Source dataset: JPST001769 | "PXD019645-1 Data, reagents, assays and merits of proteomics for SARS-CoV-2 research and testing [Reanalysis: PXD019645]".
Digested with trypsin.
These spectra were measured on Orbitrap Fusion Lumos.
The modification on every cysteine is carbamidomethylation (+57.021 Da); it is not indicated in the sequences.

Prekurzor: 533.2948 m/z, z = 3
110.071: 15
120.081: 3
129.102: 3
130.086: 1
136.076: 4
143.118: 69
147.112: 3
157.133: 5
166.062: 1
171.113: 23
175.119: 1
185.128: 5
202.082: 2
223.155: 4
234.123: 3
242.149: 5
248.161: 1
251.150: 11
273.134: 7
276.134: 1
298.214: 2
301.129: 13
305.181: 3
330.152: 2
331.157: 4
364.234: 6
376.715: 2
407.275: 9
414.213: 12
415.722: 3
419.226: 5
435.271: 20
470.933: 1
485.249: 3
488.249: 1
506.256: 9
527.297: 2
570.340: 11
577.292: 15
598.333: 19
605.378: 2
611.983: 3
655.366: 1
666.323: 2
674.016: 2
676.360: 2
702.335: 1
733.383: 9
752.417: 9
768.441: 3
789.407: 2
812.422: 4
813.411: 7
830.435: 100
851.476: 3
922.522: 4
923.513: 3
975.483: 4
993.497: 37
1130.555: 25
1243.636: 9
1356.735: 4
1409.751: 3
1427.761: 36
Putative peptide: AVAILHYPGVASNGTK
Chance of being right: 99%
Mods: none
Mass error: +0.1 ppm
Explained intensity: 85%
Bonds covered: 14 of 15
Precursor neutral mass: 1596.863 Da
Fragment assignments:
  147.112 y1
  248.161 y2
  305.181 y3
  419.226 y4
  506.256 y5
  577.292 y6
  676.360 y7
  733.383 y8
  830.435 y9
  415.722 y9++
  993.497 y10
  1130.555 y11
  1243.636 y12
  1356.735 y13
  1427.761 y14
  171.113 b2
  242.149 b3
  605.378 b6
  768.441 b7
  129.102 y1-H2O
  130.086 y1-NH3
  488.249 y5-H2O
  812.422 y9-H2O
  813.411 y9-NH3
  975.483 y10-H2O
  1409.751 y14-H2O
  143.118 a2
  157.133 int. AI-CO
  185.128 int. AI
  202.082 int. SN
  223.155 int. LH-CO
  251.150 int. LH
  273.134 int. HY-CO
  298.214 int. AIL
  301.129 int. HY
  364.234 int. ILH
  414.213 int. LHY
  435.271 int. AILH
  527.297 int. ILHY
  110.071 imm(H)
  136.076 imm(Y)